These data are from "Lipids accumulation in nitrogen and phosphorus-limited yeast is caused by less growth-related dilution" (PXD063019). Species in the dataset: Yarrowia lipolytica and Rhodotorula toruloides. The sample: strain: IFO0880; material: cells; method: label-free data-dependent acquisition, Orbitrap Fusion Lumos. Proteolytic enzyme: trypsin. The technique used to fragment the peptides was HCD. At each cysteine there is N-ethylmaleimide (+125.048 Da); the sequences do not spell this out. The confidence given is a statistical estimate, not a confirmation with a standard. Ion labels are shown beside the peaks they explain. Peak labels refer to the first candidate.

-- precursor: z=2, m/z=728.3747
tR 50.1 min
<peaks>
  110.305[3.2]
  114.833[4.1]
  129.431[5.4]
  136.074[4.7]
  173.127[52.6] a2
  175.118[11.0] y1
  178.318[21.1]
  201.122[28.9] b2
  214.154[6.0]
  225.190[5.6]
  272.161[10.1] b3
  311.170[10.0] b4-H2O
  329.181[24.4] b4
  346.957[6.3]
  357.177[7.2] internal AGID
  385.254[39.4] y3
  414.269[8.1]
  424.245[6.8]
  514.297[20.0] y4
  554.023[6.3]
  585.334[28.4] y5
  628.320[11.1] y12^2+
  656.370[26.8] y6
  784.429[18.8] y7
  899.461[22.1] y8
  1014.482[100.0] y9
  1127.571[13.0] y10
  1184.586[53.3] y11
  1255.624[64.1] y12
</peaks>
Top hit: SIAGIDDQAAEPIR
Confidence: 0.99
Modifications: none | Theoretical neutral mass: 1454.7365 Da | Precursor mass error: -1.1 ppm | Explained intensity: 87% | Bond coverage: 11 of 13